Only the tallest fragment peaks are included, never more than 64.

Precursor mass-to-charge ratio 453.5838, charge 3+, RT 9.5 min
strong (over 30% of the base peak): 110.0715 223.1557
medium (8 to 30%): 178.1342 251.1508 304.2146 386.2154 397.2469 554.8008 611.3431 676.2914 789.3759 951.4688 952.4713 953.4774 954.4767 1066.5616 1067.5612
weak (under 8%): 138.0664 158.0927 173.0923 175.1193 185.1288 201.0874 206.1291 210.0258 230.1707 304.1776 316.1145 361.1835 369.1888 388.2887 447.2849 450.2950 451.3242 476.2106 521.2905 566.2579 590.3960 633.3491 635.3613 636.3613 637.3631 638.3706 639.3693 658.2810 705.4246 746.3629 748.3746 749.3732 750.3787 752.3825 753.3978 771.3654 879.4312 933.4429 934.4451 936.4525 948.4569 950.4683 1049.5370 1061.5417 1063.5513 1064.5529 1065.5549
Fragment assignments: y1 +K[TMTpro] = 451.32, y2 2+ +R = 304.21, y4 2+ +AD = 397.25, y7 2+ +AED = 554.80, y8 2+ +I = 611.34, b2 +HI = 251.15, b5 +AED = 566.26, y2-NH3 = 590.40, y3-NH3 = 705.42, b3-H2O = 304.18, a2 = 223.16, int(AE-CO) = 173.09, int(IA) = 185.13, int(AE) = 201.09, int(AED) = 316.11, imm(H) = 110.07
Plausible peptides:
1. HIAEDADRK[TMTpro] | 98%
Elemental formula: C51[13C]7H96N16[15N]2O19
Calculated mass: 1357.7275 Da
Intensity explained: 52%
Taxon: Mus musculus
Order taken from the database: A3-D5, A6-D7

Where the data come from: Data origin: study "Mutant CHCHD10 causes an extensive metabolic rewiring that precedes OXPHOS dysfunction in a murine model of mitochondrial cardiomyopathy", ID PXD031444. The sample was sourced from Mus musculus. Experimental condition: material: heart. Digestion protease: trypsin. Data were collected with HCD fragmentation on Orbitrap Fusion Lumos.